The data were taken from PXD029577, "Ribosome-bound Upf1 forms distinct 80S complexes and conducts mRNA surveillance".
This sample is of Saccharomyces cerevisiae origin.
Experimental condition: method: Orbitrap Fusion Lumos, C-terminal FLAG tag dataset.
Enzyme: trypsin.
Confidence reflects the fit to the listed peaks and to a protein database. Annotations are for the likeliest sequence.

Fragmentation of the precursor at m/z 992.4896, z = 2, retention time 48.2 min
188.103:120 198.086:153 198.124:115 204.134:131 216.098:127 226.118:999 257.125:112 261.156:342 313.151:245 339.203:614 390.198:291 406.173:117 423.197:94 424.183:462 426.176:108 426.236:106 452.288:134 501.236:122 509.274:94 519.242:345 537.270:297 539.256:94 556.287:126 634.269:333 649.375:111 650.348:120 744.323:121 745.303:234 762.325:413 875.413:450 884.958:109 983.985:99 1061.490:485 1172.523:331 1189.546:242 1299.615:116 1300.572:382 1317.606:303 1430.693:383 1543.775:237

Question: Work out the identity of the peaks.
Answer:
- a2, 188.103
- b2-H2O, 198.086
- int(PQ-CO), 198.124
- y2, 204.134
- b2, 216.098
- int(PQ), 226.118
- int(QQ), 257.125
- y3, 261.156
- b3, 313.151
- int(PQL), 339.203
- y4, 390.198
- b4-H2O, 423.197
- b4-NH3, 424.183
- int(SPQL), 426.236
- int(PQLL), 452.288
- y5, 519.242
- b5-NH3, 537.270
- int(LQQW), 556.287
- y6, 634.269
- b6-NH3, 650.348
- y7-NH3, 745.303
- y7, 762.325
- y8, 875.413
- precursor-NH3²⁺, 983.985
- y9, 1061.490
- y10-NH3, 1172.523
- y10, 1189.546
- y11-NH3, 1300.572
- y11, 1317.606
- y12, 1430.693
- y13, 1543.775

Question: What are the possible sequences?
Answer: QSPQLLQQWIQDEEGGK [almost certain]

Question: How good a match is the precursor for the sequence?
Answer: That is an error of -2.6 ppm, since the calculated m/z is 992.4922.

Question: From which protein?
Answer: tRNA (guanine(37)-N(1))-methyltransferase (TRM5, P38793), residues 342 to 358.